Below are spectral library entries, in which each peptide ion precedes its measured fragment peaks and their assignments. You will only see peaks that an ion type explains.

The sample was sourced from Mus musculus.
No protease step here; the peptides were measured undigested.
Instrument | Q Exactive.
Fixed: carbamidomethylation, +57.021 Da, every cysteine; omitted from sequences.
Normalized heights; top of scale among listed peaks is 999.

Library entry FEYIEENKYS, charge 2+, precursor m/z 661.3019
102.055 176 imm. E
120.081 999 imm. F
136.076 862 imm. Y
243.143 151 int NK
249.123 785 a2
249.160 266 int YI-CO
269.112 97 y2
277.118 924 b2
277.153 96 int YI
397.209 170 y3
440.181 281 b3
501.229 73 int EENK
511.253 95 y4
640.292 72 y5
751.319 79 y6-H2O
769.333 235 y6
882.417 154 y7
1045.481 178 y8
Estimated confidence: almost certain

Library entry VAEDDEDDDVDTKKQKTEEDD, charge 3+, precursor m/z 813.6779
102.055 87 imm. E
134.044 42 y1
143.118 771 a2
171.113 735 b2
173.092 128 int AE-CO
199.072 43 int DT-H2O
201.087 129 int AE
217.082 60 int DT
227.065 74 int ED-H2O
231.061 52 y2-H2O
245.077 118 int ED
300.155 68 b3
316.113 64 int AED
360.102 78 y3-H2O
415.182 44 b4
431.141 46 int AEDD
608.198 41 y5
736.301 90 y6
846.348 41 y7-H2O
864.352 47 y7
946.401 204 y16-H2O++
955.404 41 y16++
992.462 94 y8
1170.469 114 y20++
1221.604 180 y10
1435.682 168 y12
1532.701 138 y13-H2O
1550.719 202 y13
1665.737 280 y14
1762.742 100 y15-H2O
1780.776 328 y15
1909.801 273 y16
2006.804 161 y17-H2O
2024.851 420 y17
2121.831 188 y18-H2O
2139.857 835 y18
2250.889 669 y19-H2O
2268.913 999 y19
2321.904 119 y20-H2O
2339.931 621 y20
Estimated confidence: almost certain